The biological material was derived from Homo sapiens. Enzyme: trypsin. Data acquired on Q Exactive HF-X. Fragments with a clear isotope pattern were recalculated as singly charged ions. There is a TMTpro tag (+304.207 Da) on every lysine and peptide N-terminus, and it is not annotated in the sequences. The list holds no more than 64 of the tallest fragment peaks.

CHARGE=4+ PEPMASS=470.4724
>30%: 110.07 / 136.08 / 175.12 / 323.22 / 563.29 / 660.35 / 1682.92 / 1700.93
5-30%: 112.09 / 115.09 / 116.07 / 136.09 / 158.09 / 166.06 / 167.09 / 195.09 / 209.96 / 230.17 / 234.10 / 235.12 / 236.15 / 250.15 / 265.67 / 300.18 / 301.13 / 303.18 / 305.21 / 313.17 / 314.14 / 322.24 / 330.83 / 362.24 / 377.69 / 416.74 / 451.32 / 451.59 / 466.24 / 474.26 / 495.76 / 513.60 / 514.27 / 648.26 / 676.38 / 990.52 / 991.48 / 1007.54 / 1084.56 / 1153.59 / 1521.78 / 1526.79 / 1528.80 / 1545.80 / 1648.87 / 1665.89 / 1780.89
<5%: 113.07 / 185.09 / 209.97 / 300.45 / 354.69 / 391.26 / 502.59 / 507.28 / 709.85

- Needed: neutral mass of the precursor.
  1877.860 Da. Working: subtract the proton mass 1.00728 from the m/z, then multiply by 4.

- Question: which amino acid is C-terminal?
  The residue is arginine (R).

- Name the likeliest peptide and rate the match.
  S[Phospho]RS[Phospho]HDRLPYQR
Posterior probability: 99%

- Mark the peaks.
  imm H at 110.07; imm R-17 at 112.09; imm Y at 136.08; y1-17 at 158.09; y1 at 175.12; b2-98^2 at 265.67; y2 at 303.18; cleaved tag at 305.21; y6^2 at 416.74; y3 at 466.24; y7^2 at 474.26; y4 at 563.29; y5 at 676.38; y8 at 1084.56; y9-98 at 1153.59

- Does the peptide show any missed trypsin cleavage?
  Uncut after R2 and R6; total 2.

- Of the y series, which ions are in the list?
  y1, y2, y3, y4, y5, y6, y7 and y8.

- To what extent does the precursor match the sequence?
  The m/z should be 470.4729 in theory, so the error is -1.0 ppm.